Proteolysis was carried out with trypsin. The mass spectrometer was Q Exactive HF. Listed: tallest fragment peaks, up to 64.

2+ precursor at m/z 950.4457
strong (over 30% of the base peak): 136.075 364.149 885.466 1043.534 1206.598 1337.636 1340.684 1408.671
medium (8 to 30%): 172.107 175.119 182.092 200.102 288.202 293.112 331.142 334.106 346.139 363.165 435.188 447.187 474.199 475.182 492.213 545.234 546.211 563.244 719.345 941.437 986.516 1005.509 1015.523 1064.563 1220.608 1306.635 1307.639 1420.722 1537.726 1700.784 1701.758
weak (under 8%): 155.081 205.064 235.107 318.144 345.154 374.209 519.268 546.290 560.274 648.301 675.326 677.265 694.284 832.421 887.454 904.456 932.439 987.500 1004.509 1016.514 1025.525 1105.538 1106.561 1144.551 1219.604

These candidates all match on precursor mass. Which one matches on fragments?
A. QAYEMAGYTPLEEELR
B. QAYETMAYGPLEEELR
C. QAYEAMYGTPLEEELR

Chosen: C (QAYEAMYGTPLEEELR). How many b and y ions does each candidate match? 14 for A, 13 for B and 16 for C.

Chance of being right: 99%
Fragment ions:
mz,ion
136.08,imm(Y)
172.11,a2
175.12,y1
182.09,b2-18
200.10,b2
235.11,internal-AY
288.20,y2
293.11,internal-YE
345.15,b3-18
346.14,b3-17
363.17,b3
364.15,internal-AYE
435.19,internal-AYEA
474.20,b4-18
475.18,b4-17
545.23,b5-18
546.29,y4
563.24,b5
675.33,y5
677.27,b6-17
694.28,b6
885.47,y7
941.44,precursor-18^2
986.52,y8
1025.53,y9-18
1043.53,y9
1206.60,y10
1337.64,y11
1408.67,y12
1537.73,y13
1700.78,y14